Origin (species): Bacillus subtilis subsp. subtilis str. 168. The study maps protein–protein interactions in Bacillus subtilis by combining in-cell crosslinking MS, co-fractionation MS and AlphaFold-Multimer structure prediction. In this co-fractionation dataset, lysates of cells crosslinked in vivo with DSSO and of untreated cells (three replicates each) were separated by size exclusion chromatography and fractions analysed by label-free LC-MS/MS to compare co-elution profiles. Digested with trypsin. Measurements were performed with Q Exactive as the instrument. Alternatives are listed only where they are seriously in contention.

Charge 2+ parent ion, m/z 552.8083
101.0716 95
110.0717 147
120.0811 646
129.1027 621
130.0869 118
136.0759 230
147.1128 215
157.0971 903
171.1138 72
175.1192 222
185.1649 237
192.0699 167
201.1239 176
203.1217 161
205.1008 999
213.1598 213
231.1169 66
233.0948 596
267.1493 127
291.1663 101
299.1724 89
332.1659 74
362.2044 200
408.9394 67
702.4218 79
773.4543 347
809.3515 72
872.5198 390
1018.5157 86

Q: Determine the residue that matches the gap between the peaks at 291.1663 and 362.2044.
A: They sit 71.0381 apart, and that matches alanine (A) (residue mass 71.0371).

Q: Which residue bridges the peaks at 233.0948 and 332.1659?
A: It works out to 99.0711, which fits valine (V) (residue mass 99.0684).

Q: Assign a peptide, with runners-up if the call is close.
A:
- TMVAQVLAGSK (confidence 0.99)

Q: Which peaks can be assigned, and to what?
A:
101.0716 imm(Q)
129.1027 y_1-H2O
130.0869 y_1-NH3
147.1128 y_1
171.1138 int VA
185.1649 int VL-CO
203.1217 int MV-CO
205.1008 a_2
213.1598 int VL
231.1169 int MV
233.0948 b_2
291.1663 y_3
299.1724 int VAQ
332.1659 b_3
362.2044 y_4
702.4218 y_7
773.4543 y_8
872.5198 y_9